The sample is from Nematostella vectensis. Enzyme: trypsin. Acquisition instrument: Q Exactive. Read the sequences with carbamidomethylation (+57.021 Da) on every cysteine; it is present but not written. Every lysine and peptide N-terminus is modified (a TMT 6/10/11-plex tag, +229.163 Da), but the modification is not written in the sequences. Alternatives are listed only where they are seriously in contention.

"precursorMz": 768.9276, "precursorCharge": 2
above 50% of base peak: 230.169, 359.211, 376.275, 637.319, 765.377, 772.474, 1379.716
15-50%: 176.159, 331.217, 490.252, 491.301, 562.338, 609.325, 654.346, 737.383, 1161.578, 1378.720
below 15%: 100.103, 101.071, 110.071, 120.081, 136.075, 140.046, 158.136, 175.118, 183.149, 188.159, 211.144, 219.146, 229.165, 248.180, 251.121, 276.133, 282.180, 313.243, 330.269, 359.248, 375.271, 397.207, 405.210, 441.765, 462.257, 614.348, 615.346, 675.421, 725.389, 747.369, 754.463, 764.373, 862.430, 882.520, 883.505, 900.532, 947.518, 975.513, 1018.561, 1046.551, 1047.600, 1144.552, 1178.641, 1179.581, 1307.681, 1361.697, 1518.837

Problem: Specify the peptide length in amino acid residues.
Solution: Residues: 9.

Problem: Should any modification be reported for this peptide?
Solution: Modifications to report: none.

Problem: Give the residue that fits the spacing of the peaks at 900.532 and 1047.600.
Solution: The distance between the peaks is 147.068, which fits the residue mass of phenylalanine (F), 147.068.

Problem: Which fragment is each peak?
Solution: immonium Q = 101.07, immonium F = 120.08, internal PL-CO = 183.15, internal PL = 211.14, whole tag = 230.17, internal FQ = 276.13, internal PLA = 282.18, a1+ = 331.22, b1+ = 359.21, y1-NH3+ = 359.25, y1+ = 376.28, internal PLAD = 397.21, y6-H2O++ = 441.77, a2+ = 462.26, b2+ = 490.25, y2+ = 491.30, y3+ = 562.34, a3+ = 609.33, b3+ = 637.32, y4+ = 675.42, a4+ = 737.38, b4-H2O+ = 747.37, y5-H2O+ = 754.46, b4+ = 765.38, y5+ = 772.47, b5+ = 862.43, y6-H2O+ = 882.52, y6-NH3+ = 883.51, y6+ = 900.53, a6+ = 947.52, b6+ = 975.51, a7+ = 1018.56, b7+ = 1046.55, y7+ = 1047.60, b8-NH3+ = 1144.55, b8+ = 1161.58, y8+ = 1178.64

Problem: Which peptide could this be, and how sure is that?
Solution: EMFQPLADK
Reliability: firm, 99%
Other possibilities: -

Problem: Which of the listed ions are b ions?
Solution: b1, b2, b3, b4, b5, b6, b7 and b8.

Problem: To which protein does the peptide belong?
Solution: Nucleoredoxin (NEMVEDRAFT_v1g184789, A7S2B8), residues 325 to 333.

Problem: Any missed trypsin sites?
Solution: It has none.